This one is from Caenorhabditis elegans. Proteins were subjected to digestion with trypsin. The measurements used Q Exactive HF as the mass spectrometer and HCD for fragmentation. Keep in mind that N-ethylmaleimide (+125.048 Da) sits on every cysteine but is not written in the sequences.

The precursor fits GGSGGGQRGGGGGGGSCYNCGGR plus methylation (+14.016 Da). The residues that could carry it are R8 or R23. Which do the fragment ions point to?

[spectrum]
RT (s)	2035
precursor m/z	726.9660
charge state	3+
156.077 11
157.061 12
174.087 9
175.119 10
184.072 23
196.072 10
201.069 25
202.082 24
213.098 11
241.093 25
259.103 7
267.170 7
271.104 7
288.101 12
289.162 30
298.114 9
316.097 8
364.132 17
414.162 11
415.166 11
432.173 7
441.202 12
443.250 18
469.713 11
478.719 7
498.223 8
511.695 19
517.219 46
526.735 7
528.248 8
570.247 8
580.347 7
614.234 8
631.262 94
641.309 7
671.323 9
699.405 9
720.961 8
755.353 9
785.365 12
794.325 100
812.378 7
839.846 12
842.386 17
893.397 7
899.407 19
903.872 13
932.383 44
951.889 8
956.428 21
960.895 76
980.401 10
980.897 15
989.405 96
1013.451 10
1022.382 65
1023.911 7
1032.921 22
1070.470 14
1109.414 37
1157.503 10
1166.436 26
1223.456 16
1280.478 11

y5 at 631.262, y6 at 794.325 and y7 at 1022.382: consistent with R8, not with R23. site: R8 | peptide: GGSGGGQR[+14.0157]GGGGGGGSCYNCGGR.

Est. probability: 0.90
Ion assignments: 174.09: a3, 175.12: y1, 184.07: b3-H2O, 202.08: b3, 241.09: b4-H2O, 259.10: b4, 288.10: internal-SC-CO, 289.16: y3, 298.11: b5-H2O, 316.10: internal-SC, 441.20: b12-H2O²⁺, 469.71: b13-H2O²⁺, 478.72: b13²⁺, 498.22: b14-H2O²⁺, 511.70: y7²⁺, 517.22: y4, 526.74: b15-H2O²⁺, 570.25: b16-H2O²⁺, 614.23: y5-NH3, 631.26: y5, 671.32: b8, 720.96: p-H2O³⁺, 785.37: b10, 794.33: y6, 839.85: y16²⁺, 842.39: b11, 899.41: b12, 903.87: y17²⁺, 932.38: y18²⁺, 951.89: y19-H2O²⁺, 956.43: b13, 960.90: y19²⁺, 980.40: y20-H2O²⁺, 980.90: y20-NH3²⁺, 989.41: y20²⁺, 1013.45: b14, 1022.38: y7, 1023.91: y21-H2O²⁺, 1032.92: y21²⁺, 1070.47: b15, 1109.41: y8, 1157.50: b16, 1166.44: y9, 1223.46: y10, 1280.48: y11